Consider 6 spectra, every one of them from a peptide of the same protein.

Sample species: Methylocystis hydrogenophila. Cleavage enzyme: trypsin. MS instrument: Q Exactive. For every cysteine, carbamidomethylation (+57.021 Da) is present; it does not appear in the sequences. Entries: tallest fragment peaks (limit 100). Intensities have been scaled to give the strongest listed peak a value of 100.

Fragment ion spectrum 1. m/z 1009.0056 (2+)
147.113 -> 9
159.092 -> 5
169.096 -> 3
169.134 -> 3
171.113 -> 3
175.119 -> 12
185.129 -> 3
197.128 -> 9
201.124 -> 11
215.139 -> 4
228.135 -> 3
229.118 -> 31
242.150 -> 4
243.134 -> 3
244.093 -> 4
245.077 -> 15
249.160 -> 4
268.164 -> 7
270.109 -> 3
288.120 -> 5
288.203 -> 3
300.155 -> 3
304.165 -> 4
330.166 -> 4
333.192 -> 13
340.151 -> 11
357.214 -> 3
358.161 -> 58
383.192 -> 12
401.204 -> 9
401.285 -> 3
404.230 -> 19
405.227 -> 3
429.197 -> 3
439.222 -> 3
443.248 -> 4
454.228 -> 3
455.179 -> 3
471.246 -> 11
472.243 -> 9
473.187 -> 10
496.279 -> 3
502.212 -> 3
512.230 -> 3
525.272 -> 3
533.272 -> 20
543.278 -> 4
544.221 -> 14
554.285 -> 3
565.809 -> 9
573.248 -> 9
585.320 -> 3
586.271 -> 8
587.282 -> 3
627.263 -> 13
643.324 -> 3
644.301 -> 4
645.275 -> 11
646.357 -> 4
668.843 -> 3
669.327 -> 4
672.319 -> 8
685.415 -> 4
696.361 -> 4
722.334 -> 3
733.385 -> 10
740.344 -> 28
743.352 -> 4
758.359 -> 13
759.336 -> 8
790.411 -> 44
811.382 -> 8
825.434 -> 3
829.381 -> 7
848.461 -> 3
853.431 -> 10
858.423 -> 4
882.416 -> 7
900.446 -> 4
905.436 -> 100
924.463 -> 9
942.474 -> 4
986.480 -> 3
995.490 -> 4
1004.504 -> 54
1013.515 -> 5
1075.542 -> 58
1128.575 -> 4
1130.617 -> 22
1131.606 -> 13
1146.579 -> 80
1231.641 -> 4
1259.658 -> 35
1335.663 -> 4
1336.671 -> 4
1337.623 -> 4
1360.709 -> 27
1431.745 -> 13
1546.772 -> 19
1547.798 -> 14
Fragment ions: y1 (147.113), y2 (333.192), y3 (404.230), y4 (533.272), y5 (646.357), y6 (733.385), y7 (790.411), y8 (905.436), y9 (1004.504), y10 (1075.542), y11 (1146.579), y12 (1259.658), y13 (1360.709), y14 (1431.745), y15 (1546.772), b2 (229.118), b3 (358.161), b4 (471.246), b5 (586.271), b7 (758.359), b9 (942.474), b10 (1013.515), y11-18 (1128.575), b3-18 (340.151), b7-18 (740.344), b8-18 (853.431), b9-18 (924.463), a2 (201.124), a3 (330.166), a4 (443.248), internal AV (171.113), internal LA (185.129), internal TL-18 (197.128), internal TL (215.139), internal AAV (242.150), internal EI (243.134), internal DE (245.077), internal DAT-18 (270.109), internal DAT (288.120), internal IDA (300.155), internal ATLA (357.214), internal IDAT (401.204), internal EIDA (429.197), internal DEID (473.187), imm. W (159.092)
Call: LDEIDATLAAVDGSIEAWK [near certain]

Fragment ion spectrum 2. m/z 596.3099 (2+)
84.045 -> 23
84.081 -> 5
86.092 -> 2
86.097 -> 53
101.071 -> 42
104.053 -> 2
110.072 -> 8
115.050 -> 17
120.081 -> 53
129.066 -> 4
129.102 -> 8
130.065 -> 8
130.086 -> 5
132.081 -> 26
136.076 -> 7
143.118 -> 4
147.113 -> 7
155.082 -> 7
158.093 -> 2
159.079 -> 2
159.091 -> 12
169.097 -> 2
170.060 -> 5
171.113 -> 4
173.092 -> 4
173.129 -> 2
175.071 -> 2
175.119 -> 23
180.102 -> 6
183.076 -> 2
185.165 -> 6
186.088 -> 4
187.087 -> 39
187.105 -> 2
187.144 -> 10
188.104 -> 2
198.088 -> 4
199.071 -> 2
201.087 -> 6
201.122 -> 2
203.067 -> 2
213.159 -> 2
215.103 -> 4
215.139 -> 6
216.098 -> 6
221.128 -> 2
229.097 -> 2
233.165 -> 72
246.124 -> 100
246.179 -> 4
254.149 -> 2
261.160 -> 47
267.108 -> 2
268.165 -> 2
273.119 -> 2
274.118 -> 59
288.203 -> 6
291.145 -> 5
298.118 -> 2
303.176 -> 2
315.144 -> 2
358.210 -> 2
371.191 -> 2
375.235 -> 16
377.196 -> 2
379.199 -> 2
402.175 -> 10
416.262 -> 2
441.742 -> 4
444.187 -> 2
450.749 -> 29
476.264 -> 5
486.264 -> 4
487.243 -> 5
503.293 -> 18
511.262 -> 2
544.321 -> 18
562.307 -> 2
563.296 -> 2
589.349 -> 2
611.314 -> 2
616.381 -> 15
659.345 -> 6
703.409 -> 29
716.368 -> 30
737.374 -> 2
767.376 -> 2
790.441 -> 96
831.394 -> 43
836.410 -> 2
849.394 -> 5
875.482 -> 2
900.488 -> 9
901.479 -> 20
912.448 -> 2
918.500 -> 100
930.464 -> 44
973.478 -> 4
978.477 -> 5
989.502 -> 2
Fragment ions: y1 (175.119), y2 (288.203), y3 (375.235), y4 (503.293), y5 (616.381), y6 (703.409), y7 (790.441), y8 (918.500), b2 (274.118), b3 (402.175), y1-17 (158.093), y3-17 (358.210), y4-17 (486.264), y8-18 (900.488), y8-17 (901.479), y8-18^2+ (450.749), a2 (246.124), internal SL-28 (173.129), internal SS (175.071), internal QS-28 (188.104), internal QS-18 (198.088), internal SL (201.122), internal QS (216.098), internal WQ (315.144), imm. Q-17 (84.045), imm. L/I (86.097), imm. Q (101.071), imm. W (159.091)
Call: SWQSSLQSIR [near certain]

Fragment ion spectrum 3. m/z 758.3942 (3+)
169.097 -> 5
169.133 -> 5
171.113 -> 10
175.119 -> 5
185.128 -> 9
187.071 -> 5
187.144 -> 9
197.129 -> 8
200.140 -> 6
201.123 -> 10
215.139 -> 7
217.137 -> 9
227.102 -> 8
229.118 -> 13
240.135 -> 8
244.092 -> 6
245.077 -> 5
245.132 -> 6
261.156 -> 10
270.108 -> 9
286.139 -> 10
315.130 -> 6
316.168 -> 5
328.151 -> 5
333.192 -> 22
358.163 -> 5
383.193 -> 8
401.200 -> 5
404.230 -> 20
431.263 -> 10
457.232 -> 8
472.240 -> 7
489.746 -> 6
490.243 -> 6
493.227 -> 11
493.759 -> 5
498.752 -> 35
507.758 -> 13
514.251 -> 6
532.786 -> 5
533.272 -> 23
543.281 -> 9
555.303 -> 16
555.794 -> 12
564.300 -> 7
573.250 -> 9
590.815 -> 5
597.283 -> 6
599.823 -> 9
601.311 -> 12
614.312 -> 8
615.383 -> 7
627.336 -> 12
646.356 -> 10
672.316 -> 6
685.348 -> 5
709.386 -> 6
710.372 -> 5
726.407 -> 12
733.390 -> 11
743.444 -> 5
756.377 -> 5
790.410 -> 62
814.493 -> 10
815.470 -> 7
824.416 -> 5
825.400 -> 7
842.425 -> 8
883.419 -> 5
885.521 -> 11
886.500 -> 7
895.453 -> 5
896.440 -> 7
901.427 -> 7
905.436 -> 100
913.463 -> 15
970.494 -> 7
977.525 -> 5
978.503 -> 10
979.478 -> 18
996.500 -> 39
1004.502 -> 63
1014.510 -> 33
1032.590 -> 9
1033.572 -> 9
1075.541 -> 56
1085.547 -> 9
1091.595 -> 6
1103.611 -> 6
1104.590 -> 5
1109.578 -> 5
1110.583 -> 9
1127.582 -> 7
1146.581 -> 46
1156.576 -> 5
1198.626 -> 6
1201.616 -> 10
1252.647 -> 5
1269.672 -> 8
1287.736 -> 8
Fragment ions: y2 (333.192), y3 (404.230), y4 (533.272), y5 (646.356), y6 (733.390), y7 (790.410), y8 (905.436), y9 (1004.502), y10 (1075.541), y11 (1146.581), b5 (614.312), b7 (842.425), b8 (913.463), b8^2+ (457.232), b9 (1014.510), b9^2+ (507.758), b10 (1127.582), b10^2+ (564.300), b11 (1198.626), b11^2+ (599.823), b12 (1269.672), y2-17 (316.168), b2-17 (240.135), b5-17 (597.283), b6-18 (709.386), b6-17 (710.372), b7-18 (824.416), b7-17 (825.400), b8-18 (895.453), b8-17 (896.440), b9-18 (996.500), b9-18^2+ (498.752), b10-18 (1109.578), b10-18^2+ (555.303), b10-17^2+ (555.794), b11-18^2+ (590.815), b12-17 (1252.647), internal AV (171.113), internal LA (185.128), internal DA (187.071), internal TL-28 (187.144), internal TL-18 (197.129), internal SI (201.123), internal TL (215.139), internal LD (229.118), internal DE (245.077), internal AVD (286.139), internal LDE (358.163), internal IDAT (401.200)
Call: QKLDEIDATLAAVDGSIEAWK [near certain]

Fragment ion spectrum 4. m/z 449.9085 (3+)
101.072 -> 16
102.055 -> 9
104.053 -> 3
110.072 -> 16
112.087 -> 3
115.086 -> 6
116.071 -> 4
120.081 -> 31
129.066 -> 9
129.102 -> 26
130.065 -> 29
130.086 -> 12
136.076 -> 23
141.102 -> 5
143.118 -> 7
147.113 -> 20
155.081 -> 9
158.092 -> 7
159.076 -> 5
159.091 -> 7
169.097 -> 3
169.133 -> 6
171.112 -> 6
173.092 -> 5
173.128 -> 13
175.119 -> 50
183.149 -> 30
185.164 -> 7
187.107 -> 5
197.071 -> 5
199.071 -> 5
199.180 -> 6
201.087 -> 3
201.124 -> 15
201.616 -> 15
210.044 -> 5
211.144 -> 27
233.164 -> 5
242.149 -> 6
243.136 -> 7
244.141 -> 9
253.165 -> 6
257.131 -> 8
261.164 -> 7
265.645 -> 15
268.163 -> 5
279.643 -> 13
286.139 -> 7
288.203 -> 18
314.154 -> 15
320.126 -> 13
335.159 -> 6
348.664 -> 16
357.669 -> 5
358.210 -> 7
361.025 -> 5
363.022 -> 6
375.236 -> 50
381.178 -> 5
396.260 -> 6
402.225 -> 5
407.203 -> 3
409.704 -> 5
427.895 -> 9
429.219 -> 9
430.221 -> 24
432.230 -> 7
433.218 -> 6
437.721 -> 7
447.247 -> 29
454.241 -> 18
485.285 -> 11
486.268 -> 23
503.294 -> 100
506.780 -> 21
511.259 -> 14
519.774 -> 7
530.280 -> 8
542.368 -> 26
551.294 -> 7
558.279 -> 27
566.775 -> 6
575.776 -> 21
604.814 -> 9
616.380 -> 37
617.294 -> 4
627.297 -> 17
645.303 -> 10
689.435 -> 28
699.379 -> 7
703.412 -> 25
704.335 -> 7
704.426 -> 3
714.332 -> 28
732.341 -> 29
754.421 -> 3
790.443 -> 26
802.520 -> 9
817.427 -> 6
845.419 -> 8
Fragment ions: y1 (175.119), y2 (288.203), y3 (375.236), y4 (503.294), y5 (616.380), y6 (703.412), y7 (790.443), b2 (244.141), b3 (430.221), b4 (558.279), b4^2+ (279.643), b6 (732.341), b7 (845.419), y1-17 (158.092), y3-17 (358.210), y4-18 (485.285), y4-17 (486.268), b5-18 (627.297), b5-18^2+ (314.154), b6-18 (714.332), b6-18^2+ (357.669), a3 (402.225), a4 (530.280), a7 (817.427), internal SL-28 (173.128), internal SL (201.124), internal LQ (242.149), imm. Q (101.072), imm. R-17 (112.087), imm. W (159.091)
Call: RSWQSSLQSIR [near certain]

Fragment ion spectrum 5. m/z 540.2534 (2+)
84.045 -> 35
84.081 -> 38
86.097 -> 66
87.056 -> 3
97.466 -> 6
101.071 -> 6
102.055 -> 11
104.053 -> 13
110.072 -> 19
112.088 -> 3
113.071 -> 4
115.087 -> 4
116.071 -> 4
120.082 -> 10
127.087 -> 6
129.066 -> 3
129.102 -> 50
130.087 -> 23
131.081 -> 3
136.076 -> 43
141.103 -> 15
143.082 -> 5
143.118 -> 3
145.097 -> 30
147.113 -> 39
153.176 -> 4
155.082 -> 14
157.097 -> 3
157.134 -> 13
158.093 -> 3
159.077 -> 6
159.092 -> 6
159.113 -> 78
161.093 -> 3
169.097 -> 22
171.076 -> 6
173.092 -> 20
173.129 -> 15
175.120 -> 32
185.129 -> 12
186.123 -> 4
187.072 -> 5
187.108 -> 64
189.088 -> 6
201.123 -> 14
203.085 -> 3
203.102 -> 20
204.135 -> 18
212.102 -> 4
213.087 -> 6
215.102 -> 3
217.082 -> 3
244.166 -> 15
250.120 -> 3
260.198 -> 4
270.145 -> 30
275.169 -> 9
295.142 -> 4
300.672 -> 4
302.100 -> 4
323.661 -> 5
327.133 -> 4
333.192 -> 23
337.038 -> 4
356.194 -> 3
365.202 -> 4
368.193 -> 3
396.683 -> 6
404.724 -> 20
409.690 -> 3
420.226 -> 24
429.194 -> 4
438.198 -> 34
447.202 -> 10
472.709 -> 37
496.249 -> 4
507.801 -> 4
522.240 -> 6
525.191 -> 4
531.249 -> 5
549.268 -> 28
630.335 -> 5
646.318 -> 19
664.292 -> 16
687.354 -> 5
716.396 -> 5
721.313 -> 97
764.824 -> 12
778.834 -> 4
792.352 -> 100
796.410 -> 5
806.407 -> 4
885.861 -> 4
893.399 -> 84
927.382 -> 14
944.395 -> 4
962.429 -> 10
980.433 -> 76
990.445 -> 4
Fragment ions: y1 (147.113), y2 (333.192), y3 (420.226), y4 (549.268), y5 (664.292), y6 (721.313), y7 (792.352), y7^2+ (396.683), y8 (893.399), y8^2+ (447.202), y9 (980.433), b2 (187.108), y1-18 (129.102), y1-17 (130.087), y8-18^2+ (438.198), y9-18 (962.429), b2-18 (169.097), b3-18 (270.145), a2 (159.113), internal AG-28 (101.071), internal AG (129.066), internal TA-28 (145.097), internal TA-18 (155.082), internal ST-28 (161.093), internal ST-18 (171.076), internal TA (173.092), internal ST (189.088), internal ES (217.082), internal GDE (302.100), imm. E-18 (84.045), imm. K-17 (84.081), imm. E (102.055), imm. W (159.092)
Call: VSTAGDESWK [near certain]

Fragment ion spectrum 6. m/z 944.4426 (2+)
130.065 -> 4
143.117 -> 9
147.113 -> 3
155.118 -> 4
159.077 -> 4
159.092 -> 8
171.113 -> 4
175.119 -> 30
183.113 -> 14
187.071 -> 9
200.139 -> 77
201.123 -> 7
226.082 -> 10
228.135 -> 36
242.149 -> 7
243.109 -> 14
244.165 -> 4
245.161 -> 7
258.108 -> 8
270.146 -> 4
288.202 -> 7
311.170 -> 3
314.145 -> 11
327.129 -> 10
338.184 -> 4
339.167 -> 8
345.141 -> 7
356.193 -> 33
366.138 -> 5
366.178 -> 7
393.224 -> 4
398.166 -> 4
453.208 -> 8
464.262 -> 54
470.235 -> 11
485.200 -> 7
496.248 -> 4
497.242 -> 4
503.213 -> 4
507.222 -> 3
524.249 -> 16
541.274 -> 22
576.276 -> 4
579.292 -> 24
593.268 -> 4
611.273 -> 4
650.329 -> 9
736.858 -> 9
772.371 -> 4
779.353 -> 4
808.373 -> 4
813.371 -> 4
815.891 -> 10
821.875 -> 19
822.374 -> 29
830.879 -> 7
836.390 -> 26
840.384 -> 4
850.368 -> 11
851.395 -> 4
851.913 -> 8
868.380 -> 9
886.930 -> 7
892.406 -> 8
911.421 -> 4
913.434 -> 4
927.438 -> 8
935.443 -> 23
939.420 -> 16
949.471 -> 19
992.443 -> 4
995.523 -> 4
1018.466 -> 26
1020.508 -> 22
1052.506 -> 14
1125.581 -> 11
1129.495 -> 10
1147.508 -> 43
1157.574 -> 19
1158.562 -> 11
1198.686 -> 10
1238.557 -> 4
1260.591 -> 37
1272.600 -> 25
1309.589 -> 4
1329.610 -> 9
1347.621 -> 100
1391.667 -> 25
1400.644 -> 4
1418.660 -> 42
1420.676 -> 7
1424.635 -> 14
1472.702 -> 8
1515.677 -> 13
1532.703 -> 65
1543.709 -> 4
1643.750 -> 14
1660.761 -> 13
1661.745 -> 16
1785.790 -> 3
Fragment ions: y1 (175.119), y3 (393.224), y4 (464.262), y5 (579.292), y6 (650.329), y7 (779.353), y8 (836.390), y9 (949.471), y10 (1020.508), y11 (1157.574), y12 (1272.600), y14 (1472.702), y14^2+ (736.858), y15^2+ (772.371), y16^2+ (815.891), y18^2+ (886.930), b2 (187.071), b3 (258.108), b4 (345.141), b6 (503.213), b9 (868.380), b10 (939.420), b11 (1052.506), b13 (1238.557), b14 (1309.589), b15 (1424.635), b4-18 (327.129), b5-18 (398.166), b6-18 (485.200), b9-18 (850.368), a2 (159.077), a9 (840.384), a10 (911.421), prec-18^2+ (935.443), internal ALG (242.149), internal IDH (366.178), internal SIDH (453.208)
Call: DAASASIDHALGEADAAFR [near certain]

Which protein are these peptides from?
Uncharacterized protein (EHO51_17780, A0A3G8M8U9, Methylocystis rosea).

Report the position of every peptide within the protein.
QKLDEIDATLAAVDGSIEAWK (16-36), LDEIDATLAAVDGSIEAWK (18-36), RSWQSSLQSIR (117-127), SWQSSLQSIR (118-127), DAASASIDHALGEADAAFR (128-146), VSTAGDESWK (162-171).

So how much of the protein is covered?
Coverage 31% (61/199 residues).